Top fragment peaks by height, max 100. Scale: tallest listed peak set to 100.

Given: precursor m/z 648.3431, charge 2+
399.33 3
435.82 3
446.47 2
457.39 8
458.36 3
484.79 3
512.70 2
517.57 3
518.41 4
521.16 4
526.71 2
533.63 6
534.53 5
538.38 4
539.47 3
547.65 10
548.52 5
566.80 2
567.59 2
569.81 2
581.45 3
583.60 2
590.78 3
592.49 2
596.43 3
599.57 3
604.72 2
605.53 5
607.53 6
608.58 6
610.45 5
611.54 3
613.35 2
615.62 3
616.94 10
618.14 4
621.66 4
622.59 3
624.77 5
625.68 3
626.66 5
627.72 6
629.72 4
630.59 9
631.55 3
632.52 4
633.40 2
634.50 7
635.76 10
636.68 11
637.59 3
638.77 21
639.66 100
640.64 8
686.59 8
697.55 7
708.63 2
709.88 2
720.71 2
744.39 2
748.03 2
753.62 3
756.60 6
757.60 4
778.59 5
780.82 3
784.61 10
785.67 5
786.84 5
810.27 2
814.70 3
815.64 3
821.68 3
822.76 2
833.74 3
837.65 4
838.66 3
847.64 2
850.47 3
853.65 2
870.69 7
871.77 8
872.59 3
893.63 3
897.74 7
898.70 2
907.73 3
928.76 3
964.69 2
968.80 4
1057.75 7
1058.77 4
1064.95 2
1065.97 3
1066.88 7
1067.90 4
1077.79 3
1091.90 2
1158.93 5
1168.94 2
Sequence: HTELEPMIIGR
Match confidence: high
Not ruled out: none in contention
Modifications: none
Elemental formula: C56H94N16O17S
Calculated mass: 1294.6704 Da
Precursor error: +1.0 ppm
Share of listed intensity explained: 20%
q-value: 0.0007
Residues the ladder does not order: H1-E5, P6-R11
Fragment matches:
  639.66 precursor-H2O++
  686.59 y6

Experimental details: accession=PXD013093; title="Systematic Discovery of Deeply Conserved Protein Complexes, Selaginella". The sample was sourced from Selaginella moellendorffii. Enzymatic digestion was performed using trypsin. The spectra were recorded on Orbitrap Fusion Lumos. Fragment masses are of low resolution, good to about 0.5 m/z.